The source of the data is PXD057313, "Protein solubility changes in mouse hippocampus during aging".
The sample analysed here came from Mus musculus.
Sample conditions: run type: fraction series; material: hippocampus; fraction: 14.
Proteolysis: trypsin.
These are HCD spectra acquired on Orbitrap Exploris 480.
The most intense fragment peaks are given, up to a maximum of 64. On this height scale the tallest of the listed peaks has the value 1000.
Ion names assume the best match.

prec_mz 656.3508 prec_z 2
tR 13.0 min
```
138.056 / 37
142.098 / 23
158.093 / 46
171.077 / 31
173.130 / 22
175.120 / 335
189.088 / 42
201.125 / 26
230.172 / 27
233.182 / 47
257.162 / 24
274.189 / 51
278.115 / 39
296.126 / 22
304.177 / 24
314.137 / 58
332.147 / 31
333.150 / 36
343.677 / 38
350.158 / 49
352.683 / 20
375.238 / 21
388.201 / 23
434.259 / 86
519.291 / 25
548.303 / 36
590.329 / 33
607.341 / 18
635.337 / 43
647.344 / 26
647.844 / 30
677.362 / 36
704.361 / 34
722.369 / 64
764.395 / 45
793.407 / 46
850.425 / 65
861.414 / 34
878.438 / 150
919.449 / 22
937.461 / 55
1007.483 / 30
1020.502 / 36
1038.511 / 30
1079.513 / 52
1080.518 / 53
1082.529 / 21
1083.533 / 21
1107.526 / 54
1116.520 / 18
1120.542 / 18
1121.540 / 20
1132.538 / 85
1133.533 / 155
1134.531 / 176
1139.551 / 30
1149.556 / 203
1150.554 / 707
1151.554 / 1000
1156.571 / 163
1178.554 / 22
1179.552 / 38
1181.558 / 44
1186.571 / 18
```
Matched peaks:
175.12	y1
274.19	y2
375.24	y3
519.29	y5
590.33	y6
677.36	y7
764.40	y8
878.44	y9
434.26	b1
548.30	b2
635.34	b3
722.37	b4
793.41	b5
850.43	b6
937.46	b7
1038.51	b8
158.09	y1-17
257.16	y2-17
861.41	y9-17
704.36	b4-18
919.45	b7-18
1020.50	b8-18
1120.54	b9-17
607.34	a3
647.34	prec-18(2+)
647.84	prec-18(2+) isotope
1121.54	b9-17 isotope
Best hit: [TMTpro]-ENSSAGSTVR [confident, 99%]
Modified residues: a TMTpro tag on the N-terminus
Theoretical neutral mass: 1310.6751 Da
Mass error: +9.1 ppm
Intensity explained: 29%
Source protein: A-kinase anchor protein SPHKAP (Sphkap, Q6NSW3)
Species: Mus musculus
Neutral mass: 1310.687 Da
Stretches of unproven order: none